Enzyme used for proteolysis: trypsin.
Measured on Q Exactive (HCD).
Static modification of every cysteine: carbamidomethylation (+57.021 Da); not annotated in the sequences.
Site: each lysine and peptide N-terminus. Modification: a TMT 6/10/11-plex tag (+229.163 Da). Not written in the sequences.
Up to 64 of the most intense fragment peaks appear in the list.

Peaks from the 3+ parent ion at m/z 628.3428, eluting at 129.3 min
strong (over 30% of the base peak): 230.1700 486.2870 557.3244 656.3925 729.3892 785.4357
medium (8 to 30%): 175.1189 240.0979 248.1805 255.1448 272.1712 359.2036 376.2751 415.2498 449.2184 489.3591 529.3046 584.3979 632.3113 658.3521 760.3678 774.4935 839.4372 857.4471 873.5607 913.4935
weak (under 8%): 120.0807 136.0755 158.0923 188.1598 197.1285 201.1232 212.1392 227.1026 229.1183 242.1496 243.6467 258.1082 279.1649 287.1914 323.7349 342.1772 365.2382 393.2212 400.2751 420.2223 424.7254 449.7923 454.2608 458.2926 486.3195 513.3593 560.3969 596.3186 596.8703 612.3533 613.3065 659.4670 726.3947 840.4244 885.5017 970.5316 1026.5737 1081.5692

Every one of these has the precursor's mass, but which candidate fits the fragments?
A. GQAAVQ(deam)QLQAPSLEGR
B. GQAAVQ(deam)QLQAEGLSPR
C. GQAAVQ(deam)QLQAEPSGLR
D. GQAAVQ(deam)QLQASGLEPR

The answer is GQAAVQ(deam)QLQAEGLSPR, option B.

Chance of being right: 0.99
Annotation:
  158.0923 y(1)-NH3
  175.1189 y(1)
  201.1232 int(LS)
  229.1183 int(VQ(deam))
  230.1700 intact tag
  242.1496 int(QL)
  255.1448 y(2)-NH3
  258.1082 int(Q(deam)Q)
  272.1712 y(2)
  287.1914 b(1)
  342.1772 y(3)-NH3
  359.2036 y(3)
  415.2498 b(2)
  420.2223 y(8)-H2O++
  458.2926 a(3)
  486.2870 b(3)
  529.3046 y(5)
  557.3244 b(4)
  656.3925 b(5)
  658.3521 y(6)
  729.3892 y(7)
  785.4357 b(6)
  839.4372 y(8)-H2O
  840.4244 y(8)-NH3
  857.4471 y(8)
  885.5017 a(7)
  913.4935 b(7)
  970.5316 y(9)
  1026.5737 b(8)
  1081.5692 y(10)-NH3